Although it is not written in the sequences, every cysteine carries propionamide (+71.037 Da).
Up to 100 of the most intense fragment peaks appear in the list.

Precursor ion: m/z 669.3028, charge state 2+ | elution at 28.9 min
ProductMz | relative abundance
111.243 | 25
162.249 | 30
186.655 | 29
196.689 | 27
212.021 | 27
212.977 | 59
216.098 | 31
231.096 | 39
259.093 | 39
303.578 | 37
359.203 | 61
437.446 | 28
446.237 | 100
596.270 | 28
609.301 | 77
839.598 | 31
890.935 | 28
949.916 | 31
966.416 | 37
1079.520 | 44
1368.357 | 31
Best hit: EELDNQYSPSR (99%)
Modifications: none
Molecular formula: C55H84N16O23
Matched intensity: 46%
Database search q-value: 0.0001
Protein match: Kynurenine formamidase (AFMID, E1BLL5)
Residues: 29-39
Identified fragments:
- a2, 231.096
- b2, 259.093
- y3, 359.203
- y4, 446.237
- y10-NH3 2+, 596.270
- y5, 609.301
- y9, 1079.520

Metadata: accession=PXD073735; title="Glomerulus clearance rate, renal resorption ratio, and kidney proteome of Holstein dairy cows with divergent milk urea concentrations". organism=Bos taurus. Sample conditions: strain: German Holstein; material: kidney cortex and medulla; medium: total mixed ration, 15% crude protein. The protease used was trypsin. Instrument for these spectra: Q Exactive HF.